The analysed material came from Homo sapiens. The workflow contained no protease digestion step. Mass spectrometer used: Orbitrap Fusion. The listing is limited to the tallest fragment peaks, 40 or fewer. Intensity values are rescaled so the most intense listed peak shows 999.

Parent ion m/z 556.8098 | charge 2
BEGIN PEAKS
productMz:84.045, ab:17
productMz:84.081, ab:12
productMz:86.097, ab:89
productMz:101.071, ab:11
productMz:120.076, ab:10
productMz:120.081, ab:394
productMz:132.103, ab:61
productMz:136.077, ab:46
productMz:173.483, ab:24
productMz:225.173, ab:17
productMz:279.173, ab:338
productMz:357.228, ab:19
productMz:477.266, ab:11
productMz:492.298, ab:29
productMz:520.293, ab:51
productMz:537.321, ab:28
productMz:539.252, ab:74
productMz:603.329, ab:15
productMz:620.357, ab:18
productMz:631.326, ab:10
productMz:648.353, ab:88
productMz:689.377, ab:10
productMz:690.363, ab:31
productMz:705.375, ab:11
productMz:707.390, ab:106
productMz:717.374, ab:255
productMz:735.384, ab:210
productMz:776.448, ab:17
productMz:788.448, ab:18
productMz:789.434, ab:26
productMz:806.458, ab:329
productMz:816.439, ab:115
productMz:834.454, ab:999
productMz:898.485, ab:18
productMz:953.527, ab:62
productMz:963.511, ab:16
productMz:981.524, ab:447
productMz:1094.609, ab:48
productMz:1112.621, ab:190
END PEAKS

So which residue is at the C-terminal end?
Leucine or isoleucine [L/I].

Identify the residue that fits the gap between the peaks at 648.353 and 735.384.
Observed 87.031, residue mass 87.032, matched to serine (S).

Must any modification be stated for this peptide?
None.

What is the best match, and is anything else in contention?
1) RLSYQSVFL	99%

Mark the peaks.
84.045 imm. Q-NH3 | 86.097 imm. L/I | 101.071 imm. Q | 120.081 imm. F | 132.103 y1 | 136.077 imm. Y | 279.173 y2 | 357.228 b3 | 492.298 a4 | 520.293 b4 | 620.357 a5 | 631.326 b5-NH3 | 648.353 b5 | 707.390 a6 | 717.374 b6-H2O | 735.384 b6 | 806.458 a7 | 816.439 b7-H2O | 834.454 b7 | 953.527 a8 | 963.511 b8-H2O | 981.524 b8 | 1112.621 precursor

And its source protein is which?
Integral membrane protein GPR137B (GPR137B, O60478), residues 74 to 82.

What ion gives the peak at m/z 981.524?
The peak at m/z 981.524 is the ion b8, which here means the first 8 residues (RLSYQSVF), charge 1+.